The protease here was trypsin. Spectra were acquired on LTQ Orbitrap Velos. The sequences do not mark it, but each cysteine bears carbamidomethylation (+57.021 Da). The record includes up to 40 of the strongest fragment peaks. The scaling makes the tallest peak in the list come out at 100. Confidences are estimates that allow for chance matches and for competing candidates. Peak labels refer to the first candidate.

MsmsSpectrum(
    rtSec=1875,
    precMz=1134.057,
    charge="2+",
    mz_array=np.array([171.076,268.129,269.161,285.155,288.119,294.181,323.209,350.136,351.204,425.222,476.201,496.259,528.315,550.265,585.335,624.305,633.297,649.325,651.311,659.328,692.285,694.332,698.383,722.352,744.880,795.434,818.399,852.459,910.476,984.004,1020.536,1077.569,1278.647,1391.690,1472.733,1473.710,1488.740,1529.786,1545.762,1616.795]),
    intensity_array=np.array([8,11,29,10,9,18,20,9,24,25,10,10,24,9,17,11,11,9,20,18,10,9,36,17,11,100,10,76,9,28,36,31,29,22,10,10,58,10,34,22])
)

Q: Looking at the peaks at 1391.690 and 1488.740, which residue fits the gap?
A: Subtraction gives 97.050, which matches the residue mass of proline (P) (97.053).

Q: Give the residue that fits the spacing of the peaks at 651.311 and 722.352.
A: With a residue mass of 71.037, alanine (A) matches the gap of 71.041.

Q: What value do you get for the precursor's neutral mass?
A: 2266.099 Da, where the mass equals 2 times (m/z − 1.00728).

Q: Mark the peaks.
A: 528.315 [y(5)]; 585.335 [y(6) +G]; 698.383 [y(7) +P(ox)]; 795.434 [y(8) +P]; 852.459 [y(9) +G]; 1020.536 [y(11) +PA]; 1077.569 [y(12) +G]; 1278.647 [y(15) +GGS]; 1391.690 [y(16) +P(ox)]; 1488.740 [y(17) +P]; 744.880 [y(17)(2+)]; 1545.762 [y(18) +G]; 1616.795 [y(19) +A]; 984.004 [y(23)(2+)]; 651.311 [b(8)]; 722.352 [b(9) +A]; 633.297 [b(8)-18]; 171.076 [internal-P(ox)G]; 268.129 [internal-GPP(ox)]; 285.155 [internal-QGV]; 351.204 [internal-PPGV]; 550.265 [internal-PP(ox)GPQG]

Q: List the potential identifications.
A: {"GEGGPPGVAGPP(ox)GGSGPAGPP(ox)GPQGVK": "90%"}